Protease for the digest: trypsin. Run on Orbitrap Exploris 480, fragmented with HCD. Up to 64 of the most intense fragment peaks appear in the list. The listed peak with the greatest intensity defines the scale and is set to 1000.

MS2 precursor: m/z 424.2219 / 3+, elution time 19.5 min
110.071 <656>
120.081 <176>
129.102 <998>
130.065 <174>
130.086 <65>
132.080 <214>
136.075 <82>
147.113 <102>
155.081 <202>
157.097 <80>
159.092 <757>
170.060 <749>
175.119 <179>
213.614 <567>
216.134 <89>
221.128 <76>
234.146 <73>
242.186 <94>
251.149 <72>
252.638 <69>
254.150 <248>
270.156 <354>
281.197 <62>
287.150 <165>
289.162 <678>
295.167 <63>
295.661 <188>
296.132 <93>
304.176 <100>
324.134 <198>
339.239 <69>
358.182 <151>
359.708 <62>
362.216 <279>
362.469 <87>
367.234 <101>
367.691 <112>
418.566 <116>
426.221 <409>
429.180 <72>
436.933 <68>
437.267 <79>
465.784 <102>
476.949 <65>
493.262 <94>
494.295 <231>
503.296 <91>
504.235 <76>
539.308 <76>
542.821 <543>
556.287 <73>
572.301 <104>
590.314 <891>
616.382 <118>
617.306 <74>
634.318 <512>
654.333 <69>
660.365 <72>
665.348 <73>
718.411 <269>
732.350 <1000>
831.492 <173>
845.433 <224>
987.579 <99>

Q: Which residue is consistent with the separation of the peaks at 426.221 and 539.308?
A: Measured gap 113.087 versus residue mass 113.084: a match to leucine or isoleucine (L/I).

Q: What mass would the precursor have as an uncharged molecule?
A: (m/z − 1.00728) × 3 = 1269.644 Da.

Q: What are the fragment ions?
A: y1 +R (175.119) | y3 +GG (289.162) | y4 +H (426.221) | y4++ (213.614) | y5 +L (539.308) | y5++ (270.156) | y6 +D (654.333) | b2 +FR (304.176) | b4 +PC (504.235) | b6 +ID (732.350) | b7 +L (845.433) | b2-NH3 (287.150) | int PCID (429.180) | imm. H (110.071) | imm. F (120.081)

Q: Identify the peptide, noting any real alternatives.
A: {"FRPCIDLHGGR": "very strong, 99%"}
Likely interfering peptide: WPGVIKPGTTSK (3+), giving y1 (147.113) | y2 (234.146) | y5 (493.262) | y6 (590.314) | y7 (718.411) | y8 (831.492) | y10 (987.579)